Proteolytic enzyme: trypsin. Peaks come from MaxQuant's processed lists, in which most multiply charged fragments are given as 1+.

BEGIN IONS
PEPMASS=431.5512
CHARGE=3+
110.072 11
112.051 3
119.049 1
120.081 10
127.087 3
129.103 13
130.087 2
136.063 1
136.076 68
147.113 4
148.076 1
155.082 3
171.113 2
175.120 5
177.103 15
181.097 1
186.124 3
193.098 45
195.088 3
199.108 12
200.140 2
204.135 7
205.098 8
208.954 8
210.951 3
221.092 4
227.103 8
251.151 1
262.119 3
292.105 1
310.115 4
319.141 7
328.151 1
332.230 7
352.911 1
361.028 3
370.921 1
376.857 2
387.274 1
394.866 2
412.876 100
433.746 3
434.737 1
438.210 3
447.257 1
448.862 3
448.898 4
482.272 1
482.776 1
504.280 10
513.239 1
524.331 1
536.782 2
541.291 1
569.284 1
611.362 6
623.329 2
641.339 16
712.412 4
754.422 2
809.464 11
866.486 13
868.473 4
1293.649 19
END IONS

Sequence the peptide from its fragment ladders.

The precursor sits at m/z 431.5512 with charge 3+, so the neutral mass is 1291.632 Da.

y series from the C-terminal end, starting value H2O + H+ (19.018):
y1 147.113: +128.095 = K
y2 204.135: +57.022 = G
y3 332.230: +128.095 = K
y4 447.257: +115.027 = D
y5 504.280: +57.023 = G
y6 641.339: +137.059 = H
y7 754.422: +113.083 = L/I
y8 868.473: +114.051 = N
Last y ion to MH+: 424.17 = a gap (residues unknown)

Partial sequence: {424.17}NLHGDKGK. Leu and Ile weigh the same, so both are written L.

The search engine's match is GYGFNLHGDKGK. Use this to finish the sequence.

424.17: GYGF, 424.175 by calculation
The peptide's calculated mass is 1291.631 Da.

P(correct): 0.99
Interpreted peaks: 110.072 imm H, 120.081 imm F, 129.103 y1-H2O, 130.087 y1-NH3, 136.076 imm Y, 147.113 y1, 186.124 y2-H2O, 193.098 a2, 204.135 y2, 221.092 b2, 310.115 internal HGD, 319.141 internal GFN, 332.230 y3, 434.737 y8^2+, 438.210 internal HGDK, 447.257 y4, 504.280 y5, 536.782 y10^2+, 623.329 y6-H2O, 641.339 y6, 754.422 y7, 868.473 y8